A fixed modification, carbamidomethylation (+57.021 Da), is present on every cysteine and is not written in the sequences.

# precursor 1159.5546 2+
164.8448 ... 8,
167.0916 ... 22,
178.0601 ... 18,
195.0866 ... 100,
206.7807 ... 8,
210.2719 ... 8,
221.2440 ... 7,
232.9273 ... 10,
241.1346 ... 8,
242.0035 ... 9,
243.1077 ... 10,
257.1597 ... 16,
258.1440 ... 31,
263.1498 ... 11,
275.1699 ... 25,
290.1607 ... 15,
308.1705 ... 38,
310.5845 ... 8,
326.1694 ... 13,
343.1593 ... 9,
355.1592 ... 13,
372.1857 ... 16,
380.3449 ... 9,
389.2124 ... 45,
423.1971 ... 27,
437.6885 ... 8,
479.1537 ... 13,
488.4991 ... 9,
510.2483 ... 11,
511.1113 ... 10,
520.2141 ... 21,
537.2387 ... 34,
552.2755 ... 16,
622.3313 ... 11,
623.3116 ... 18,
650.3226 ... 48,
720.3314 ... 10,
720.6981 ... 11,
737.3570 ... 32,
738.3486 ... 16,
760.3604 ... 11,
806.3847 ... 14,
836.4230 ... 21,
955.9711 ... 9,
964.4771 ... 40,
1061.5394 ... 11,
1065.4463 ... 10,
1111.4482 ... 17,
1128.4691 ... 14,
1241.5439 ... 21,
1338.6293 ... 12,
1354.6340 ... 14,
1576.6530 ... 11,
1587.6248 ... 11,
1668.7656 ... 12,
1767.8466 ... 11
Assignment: GHLDNISNNM[+31.9898]LIGAVNAYNQK (highly likely)
Intensity explained: 69%
Bond coverage: 14 of 20
Source protein: Aconitate hydratase A (Fjoh_1952, A5FII8)
Residues: 593-613
Protein's organism: Flavobacterium johnsoniae
Measured neutral mass: 2317.095 Da
Residues whose order the peaks leave open: G1-H2, N8-M10, G13-A14, V15-N16, Q20-K21
Labelled peaks:
164.8448 ... 8 = none,
167.0916 ... 22 = a2,
178.0601 ... 18 = none,
195.0866 ... 100 = b2,
206.7807 ... 8 = none,
210.2719 ... 8 = none,
221.2440 ... 7 = none,
232.9273 ... 10 = none,
241.1346 ... 8 = none,
242.0035 ... 9 = none,
243.1077 ... 10 = internal NQ,
257.1597 ... 16 = y2-H2O,
258.1440 ... 31 = y2-NH3,
263.1498 ... 11 = none,
275.1699 ... 25 = y2,
290.1607 ... 15 = b3-H2O,
308.1705 ... 38 = b3,
310.5845 ... 8 = none,
326.1694 ... 13 = none,
343.1593 ... 9 = internal LDN,
355.1592 ... 13 = none,
372.1857 ... 16 = y3-NH3,
380.3449 ... 9 = none,
389.2124 ... 45 = y3,
423.1971 ... 27 = b4,
437.6885 ... 8 = none,
479.1537 ... 13 = internal SNNM[+31.9898],
488.4991 ... 9 = none,
510.2483 ... 11 = none,
511.1113 ... 10 = none,
520.2141 ... 21 = b5-NH3,
537.2387 ... 34 = b5,
552.2755 ... 16 = y4,
622.3313 ... 11 = a6,
623.3116 ... 18 = y5,
650.3226 ... 48 = b6,
720.3314 ... 10 = b7-NH3,
720.6981 ... 11 = none,
737.3570 ... 32 = b7,
738.3486 ... 16 = none,
760.3604 ... 11 = none,
806.3847 ... 14 = none,
836.4230 ... 21 = y7,
955.9711 ... 9 = none,
964.4771 ... 40 = y9,
1061.5394 ... 11 = none,
1065.4463 ... 10 = none,
1111.4482 ... 17 = b10-NH3,
1128.4691 ... 14 = b10,
1241.5439 ... 21 = b11,
1338.6293 ... 12 = none,
1354.6340 ... 14 = b12,
1576.6530 ... 11 = none,
1587.6248 ... 11 = none,
1668.7656 ... 12 = none,
1767.8466 ... 11 = none

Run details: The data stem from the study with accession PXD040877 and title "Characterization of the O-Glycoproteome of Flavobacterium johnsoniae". The sample material stems from Flavobacterium johnsoniae UW101. Sample details: strain: UW101; material: soluble fraction; extract: SDS-PAGE gel bands, trypsin digest. Protease used: trypsin. Instrument | Orbitrap Fusion Lumos.